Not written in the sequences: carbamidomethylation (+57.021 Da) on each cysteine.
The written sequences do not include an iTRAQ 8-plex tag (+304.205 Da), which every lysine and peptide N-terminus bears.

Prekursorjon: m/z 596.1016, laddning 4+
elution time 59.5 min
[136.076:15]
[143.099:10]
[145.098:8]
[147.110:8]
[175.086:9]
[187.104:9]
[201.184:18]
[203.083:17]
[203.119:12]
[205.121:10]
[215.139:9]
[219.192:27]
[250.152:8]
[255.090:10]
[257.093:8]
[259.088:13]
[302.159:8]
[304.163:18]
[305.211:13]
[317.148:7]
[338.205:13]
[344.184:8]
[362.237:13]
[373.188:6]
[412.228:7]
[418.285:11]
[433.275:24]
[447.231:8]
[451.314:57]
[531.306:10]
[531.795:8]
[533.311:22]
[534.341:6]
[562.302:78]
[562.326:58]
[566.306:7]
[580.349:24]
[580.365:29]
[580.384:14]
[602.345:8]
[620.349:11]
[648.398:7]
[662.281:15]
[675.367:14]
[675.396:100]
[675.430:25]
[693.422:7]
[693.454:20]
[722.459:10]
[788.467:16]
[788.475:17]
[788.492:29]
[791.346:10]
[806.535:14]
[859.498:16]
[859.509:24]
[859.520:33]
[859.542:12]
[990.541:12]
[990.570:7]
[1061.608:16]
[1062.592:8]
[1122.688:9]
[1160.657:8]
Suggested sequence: GAEILAMAVVSTQLLEK - 0.99
Precursor error: -3.7 ppm; Bonds covered: 14 of 16; Observed mass: 2380.377 Da; Order not shown by the fragments: S11-Q13
Interpreted peaks:
y1 +K: 451.314
y2 +E: 580.365
y3 +L: 693.454
y4 +L: 806.535
y7 +STQ: 1122.688
b1 +G: 362.237
b2 +A: 433.275
b3 +E: 562.326
b4 +I: 675.396
b5 +L: 788.475
b6 +A: 859.520
b7 +M: 990.570
b8 +A: 1061.608
b9 +V: 1160.657
y3-H2O: 675.430
y12-H2O++: 788.467
int STQ: 317.148

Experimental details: Origin (species): Arachis hypogaea. Experimental condition: run type: fraction series; material: shell; extract: high-pH reversed-phase peptide fraction; itraq channels: mixed treatment conditions. Digested with trypsin. What were the spectra measured on? TripleTOF 5600.